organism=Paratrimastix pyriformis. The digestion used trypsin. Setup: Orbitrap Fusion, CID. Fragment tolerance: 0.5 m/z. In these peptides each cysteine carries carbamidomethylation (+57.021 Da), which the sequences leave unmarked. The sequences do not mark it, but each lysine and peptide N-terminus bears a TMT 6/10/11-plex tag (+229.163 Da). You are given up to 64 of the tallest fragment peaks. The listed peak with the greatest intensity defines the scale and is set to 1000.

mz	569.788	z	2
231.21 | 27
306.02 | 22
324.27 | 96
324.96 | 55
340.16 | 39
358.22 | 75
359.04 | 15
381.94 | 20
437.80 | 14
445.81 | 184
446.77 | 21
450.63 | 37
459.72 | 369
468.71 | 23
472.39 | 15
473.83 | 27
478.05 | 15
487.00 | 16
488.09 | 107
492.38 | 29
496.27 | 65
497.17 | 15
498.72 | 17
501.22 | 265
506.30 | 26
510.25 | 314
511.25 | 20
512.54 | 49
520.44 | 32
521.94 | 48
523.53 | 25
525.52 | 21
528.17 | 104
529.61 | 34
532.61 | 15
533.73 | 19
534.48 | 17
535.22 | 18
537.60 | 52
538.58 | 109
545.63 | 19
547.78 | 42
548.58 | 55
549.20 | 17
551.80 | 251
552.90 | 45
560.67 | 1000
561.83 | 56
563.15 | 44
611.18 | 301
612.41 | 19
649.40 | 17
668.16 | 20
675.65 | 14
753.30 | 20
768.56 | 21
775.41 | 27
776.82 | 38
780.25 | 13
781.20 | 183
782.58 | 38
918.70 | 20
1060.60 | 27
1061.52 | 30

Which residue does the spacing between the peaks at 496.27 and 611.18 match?
Observed 114.91, residue mass 115.03, matched to aspartate (D).

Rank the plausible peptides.
* EHDGIHTT (very strong)

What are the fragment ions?
m/z 340.16: y3-H2O
m/z 358.22: y3
m/z 459.72: b6++
m/z 496.27: b2
m/z 497.17: b2 isotope
m/z 501.22: b7-H2O++
m/z 510.25: b7++
m/z 528.17: y5
m/z 560.67: prec-H2O++
m/z 611.18: b3
m/z 753.30: a5
m/z 781.20: b5